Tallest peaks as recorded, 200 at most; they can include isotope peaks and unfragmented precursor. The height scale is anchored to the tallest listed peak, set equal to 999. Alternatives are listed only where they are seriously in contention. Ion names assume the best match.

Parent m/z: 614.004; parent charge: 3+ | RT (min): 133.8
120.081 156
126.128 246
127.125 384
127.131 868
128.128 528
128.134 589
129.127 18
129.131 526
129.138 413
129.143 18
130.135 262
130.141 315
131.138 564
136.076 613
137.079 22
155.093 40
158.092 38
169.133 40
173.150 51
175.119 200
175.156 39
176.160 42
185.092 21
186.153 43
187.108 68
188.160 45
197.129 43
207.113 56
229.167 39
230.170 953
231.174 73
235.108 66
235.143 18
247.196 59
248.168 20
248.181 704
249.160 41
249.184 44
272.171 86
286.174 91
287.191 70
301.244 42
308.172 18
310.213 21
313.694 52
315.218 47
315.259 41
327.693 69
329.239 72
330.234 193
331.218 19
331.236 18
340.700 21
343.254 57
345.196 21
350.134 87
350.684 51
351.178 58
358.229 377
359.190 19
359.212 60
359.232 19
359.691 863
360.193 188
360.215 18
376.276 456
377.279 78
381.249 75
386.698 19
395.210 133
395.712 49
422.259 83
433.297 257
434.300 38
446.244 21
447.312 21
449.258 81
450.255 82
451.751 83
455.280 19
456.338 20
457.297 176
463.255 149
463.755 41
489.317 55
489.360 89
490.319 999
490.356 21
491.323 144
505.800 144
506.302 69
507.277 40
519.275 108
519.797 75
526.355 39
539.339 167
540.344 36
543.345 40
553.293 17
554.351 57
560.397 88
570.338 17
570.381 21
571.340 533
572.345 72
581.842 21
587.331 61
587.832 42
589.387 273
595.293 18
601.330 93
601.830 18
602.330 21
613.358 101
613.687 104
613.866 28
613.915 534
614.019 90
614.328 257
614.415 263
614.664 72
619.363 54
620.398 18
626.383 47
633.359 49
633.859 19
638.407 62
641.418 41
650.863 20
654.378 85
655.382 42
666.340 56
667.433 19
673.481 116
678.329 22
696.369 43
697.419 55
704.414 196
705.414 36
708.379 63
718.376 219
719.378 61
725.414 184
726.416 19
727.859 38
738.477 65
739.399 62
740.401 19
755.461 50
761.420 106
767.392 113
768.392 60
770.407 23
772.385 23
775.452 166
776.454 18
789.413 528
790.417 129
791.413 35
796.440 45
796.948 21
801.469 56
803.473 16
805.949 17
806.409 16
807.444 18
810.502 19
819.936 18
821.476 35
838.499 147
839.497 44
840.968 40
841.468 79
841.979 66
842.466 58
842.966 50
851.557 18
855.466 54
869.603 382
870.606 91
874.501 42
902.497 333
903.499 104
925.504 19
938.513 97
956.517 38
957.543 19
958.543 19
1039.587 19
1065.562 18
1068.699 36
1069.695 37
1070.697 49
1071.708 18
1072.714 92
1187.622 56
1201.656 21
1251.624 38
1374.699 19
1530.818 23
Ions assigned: 126.128 is reporter | 127.125 is reporter | 127.131 is reporter | 128.128 is reporter | 128.134 is reporter | 129.127 is reporter | 129.131 is reporter | 129.138 is reporter | 129.143 is reporter | 130.135 is reporter | 130.141 is reporter | 131.138 is reporter | 136.076 is imm. Y | 137.079 is imm. Y isotope | 230.170 is whole tag | 231.174 is whole tag isotope | 301.244 is a1+ | 329.239 is b1+ | 350.134 is internal YAD | 376.276 is y1+ | 377.279 is y1+ isotope | 433.297 is y2+ | 434.300 is y2+ isotope | 457.297 is b2+ | 490.319 is y3+ | 491.323 is y3+ isotope | 543.345 is a3+ | 571.340 is b3+ | 572.345 is b3+ isotope | 589.387 is y4+ | 654.378 is b4-CH4SO+ | 655.382 is b4-CH4SO+ isotope | 704.414 is y5+ | 705.414 is y5+ isotope | 718.376 is b4+ | 719.378 is b4+ isotope | 725.414 is b5-CH4SO+ | 726.416 is b5-CH4SO+ isotope | 761.420 is a5+ | 772.385 is b5-NH3+ | 775.452 is y6+ | 776.454 is y6+ isotope | 789.413 is b5+ | 790.417 is b5+ isotope | 838.499 is b6-CH4SO+ | 839.497 is b6-CH4SO+ isotope | 874.501 is a6+ | 902.497 is b6+ | 903.499 is b6+ isotope | 938.513 is y7+ | 1065.562 is b7+ | 1187.622 is b9-CH4SO+ | 1251.624 is b9+
Candidates, best first: {"[+229.1629]-VQNM[+15.9949]ALYADVGGK[+229.1629]": 0.99}
Formula: C75[13C]8H136N18[15N]2O24S
Matched intensity: 54%
Bonds covered: 12 of 12
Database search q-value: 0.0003
Protein: Translocon-associated protein subunit delta (SSR4, P51571)
Species: Homo sapiens
Precursor neutral mass: 1838.990 Da
Stretches of unproven order: none

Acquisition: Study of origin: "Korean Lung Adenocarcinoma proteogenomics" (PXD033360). In terms of species, the sample is from Homo sapiens. Experimental condition: material: lung tissue; clinical group: never-smoker lung adenocarcinoma without EGFR or ALK alteration; extract: tryptic peptides, high-pH reversed-phase fraction, global proteome; fraction: 20. Cleavage enzyme: trypsin. Run on Q Exactive, fragmented with HCD.